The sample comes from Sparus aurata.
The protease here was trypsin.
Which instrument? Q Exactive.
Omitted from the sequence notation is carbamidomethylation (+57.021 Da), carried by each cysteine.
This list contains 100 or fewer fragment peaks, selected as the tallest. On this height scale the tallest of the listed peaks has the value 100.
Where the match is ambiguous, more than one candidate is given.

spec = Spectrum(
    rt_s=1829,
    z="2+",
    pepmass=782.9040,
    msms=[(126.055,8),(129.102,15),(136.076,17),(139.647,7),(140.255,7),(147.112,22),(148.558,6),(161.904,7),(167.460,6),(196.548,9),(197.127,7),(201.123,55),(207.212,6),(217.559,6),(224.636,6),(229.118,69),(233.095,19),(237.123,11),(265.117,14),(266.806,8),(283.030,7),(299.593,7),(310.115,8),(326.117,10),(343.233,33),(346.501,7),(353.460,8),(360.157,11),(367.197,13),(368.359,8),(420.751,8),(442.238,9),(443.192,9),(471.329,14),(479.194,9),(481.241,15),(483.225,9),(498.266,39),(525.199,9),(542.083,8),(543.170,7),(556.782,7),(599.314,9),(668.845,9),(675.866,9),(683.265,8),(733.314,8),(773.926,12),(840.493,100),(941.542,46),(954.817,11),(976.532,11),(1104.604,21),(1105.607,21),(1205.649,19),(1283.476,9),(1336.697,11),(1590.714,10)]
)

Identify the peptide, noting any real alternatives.
VEMTYTPTNGKPVK - 0.99

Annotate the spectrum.
y1-H2O: 129.10
Imm-Y: 136.08
y1: 147.11
int(PV): 197.13
a2: 201.12
b2: 229.12
int(MT): 233.10
int(TY-CO): 237.12
int(TY): 265.12
y3: 343.23
b3: 360.16
y8++: 420.75
b4-H2O: 443.19
y4: 471.33
int(PTNGK): 498.27
int(EMTY): 525.20
y12++: 668.85
y8: 840.49
y9: 941.54
y10: 1104.60
y10 13C: 1105.61
y11: 1205.65
y12: 1336.70

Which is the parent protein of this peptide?
Isocitrate dehydrogenase [NADP] (IDH1, A0A671YFF8), residues 158 to 171.